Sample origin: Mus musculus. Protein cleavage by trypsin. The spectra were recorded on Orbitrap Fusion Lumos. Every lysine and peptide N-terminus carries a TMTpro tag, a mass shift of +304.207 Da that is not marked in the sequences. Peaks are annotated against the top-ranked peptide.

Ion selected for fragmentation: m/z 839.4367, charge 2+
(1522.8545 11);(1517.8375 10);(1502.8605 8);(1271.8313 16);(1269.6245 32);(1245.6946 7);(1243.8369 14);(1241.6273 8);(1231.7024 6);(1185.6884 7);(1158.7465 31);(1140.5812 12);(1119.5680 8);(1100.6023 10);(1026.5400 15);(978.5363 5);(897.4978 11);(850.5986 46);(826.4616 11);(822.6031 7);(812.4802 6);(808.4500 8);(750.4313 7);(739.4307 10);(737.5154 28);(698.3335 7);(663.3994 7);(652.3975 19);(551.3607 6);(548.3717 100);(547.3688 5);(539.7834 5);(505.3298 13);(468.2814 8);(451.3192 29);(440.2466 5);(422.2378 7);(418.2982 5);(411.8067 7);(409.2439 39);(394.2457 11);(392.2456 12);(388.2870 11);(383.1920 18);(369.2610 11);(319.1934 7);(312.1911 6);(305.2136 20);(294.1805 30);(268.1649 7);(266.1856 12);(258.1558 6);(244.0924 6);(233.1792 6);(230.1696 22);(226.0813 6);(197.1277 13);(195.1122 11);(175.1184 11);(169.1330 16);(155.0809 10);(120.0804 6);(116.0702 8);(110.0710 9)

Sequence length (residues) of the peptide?
Residue count: 13.

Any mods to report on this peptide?
No, none.

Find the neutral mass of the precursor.
Take the m/z, subtract 1.00728, multiply what remains by 2, and you get 1676.859 Da.

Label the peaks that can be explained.
m/z 116.0702: y1
m/z 312.1911: y3
m/z 409.2439: y4
m/z 392.2456: b1
m/z 505.3298: b2
m/z 652.3975: b3
m/z 739.4307: b4
m/z 826.4616: b5
m/z 897.4978: b6
m/z 1026.5400: b7
m/z 1140.5812: b8
m/z 1269.6245: b9
m/z 197.1277: y2-H2O
m/z 294.1805: y3-H2O
m/z 808.4500: b5-H2O
m/z 1241.6273: a9
m/z 120.0804: immonium F
m/z 305.2136: tag ion

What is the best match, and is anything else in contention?
* SLFSSAENEPPVP [99%]

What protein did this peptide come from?
Carbonic anhydrase 3 (Ca3, P16015), residues 227 to 239.

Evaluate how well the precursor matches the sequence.
Referenced to the computed m/z of 839.4364, the error is +0.4 ppm.

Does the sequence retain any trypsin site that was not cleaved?
Missed sites: 0.

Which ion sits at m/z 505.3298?
The ion b2 accounts for m/z 505.3298: the first 2 residues (SL), charge 1+.